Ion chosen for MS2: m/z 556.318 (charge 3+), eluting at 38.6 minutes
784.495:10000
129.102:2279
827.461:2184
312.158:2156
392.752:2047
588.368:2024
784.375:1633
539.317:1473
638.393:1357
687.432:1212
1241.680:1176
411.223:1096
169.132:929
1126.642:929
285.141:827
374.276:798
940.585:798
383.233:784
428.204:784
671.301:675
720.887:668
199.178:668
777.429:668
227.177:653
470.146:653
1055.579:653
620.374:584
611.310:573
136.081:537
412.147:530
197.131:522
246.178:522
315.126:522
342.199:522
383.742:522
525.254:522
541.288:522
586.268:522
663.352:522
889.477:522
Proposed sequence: IIAQDADGVPVDVKVK
Conf.: very strong, 99%
PTMs: none; Molecular formula: C74H127N19O24; Theoretical neutral mass: 1665.9301 Da; Intensity explained: 64%; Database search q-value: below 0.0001; Order not shown by the fragments: A3-Q4, A6-D7, D12-V13, V15-K16
Labelled peaks: y2 at 246.18, y3 at 374.28, y5 at 588.37, y6 at 687.43, y7 at 784.50, y7(2+) at 392.75, y9 at 940.59, y11 at 1126.64, y12 at 1241.68, y14(2+) at 720.89, y15(2+) at 777.43, b2 at 227.18, b5 at 541.29, b8 at 784.38, y1-18 at 129.10, y7-18(2+) at 383.74, a2 at 199.18, int VPVD at 411.22, int PVDVK at 539.32

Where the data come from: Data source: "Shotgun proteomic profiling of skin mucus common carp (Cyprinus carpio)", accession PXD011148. Sample organism: Cyprinus carpio. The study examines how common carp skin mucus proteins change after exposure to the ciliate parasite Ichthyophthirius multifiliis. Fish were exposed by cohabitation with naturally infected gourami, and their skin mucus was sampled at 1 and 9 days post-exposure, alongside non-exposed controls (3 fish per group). Mucus solubilized in urea/thiourea/CHAPS lysis buffer, sonicated; 1D SDS-PAGE, silver staining, in-gel trypsin digestion; nano-LC on a 25 cm PepMap C18 column, TripleTOF 5600+ with IDA library runs and SWATH quantification. Experimental condition: material: skin mucus; treatment: Ichthyophthirius multifiliis exposure by cohabitation; time: 9 days post-exposure; group: exposed 9 days. Proteolysis was carried out with trypsin. Run on TripleTOF 5600.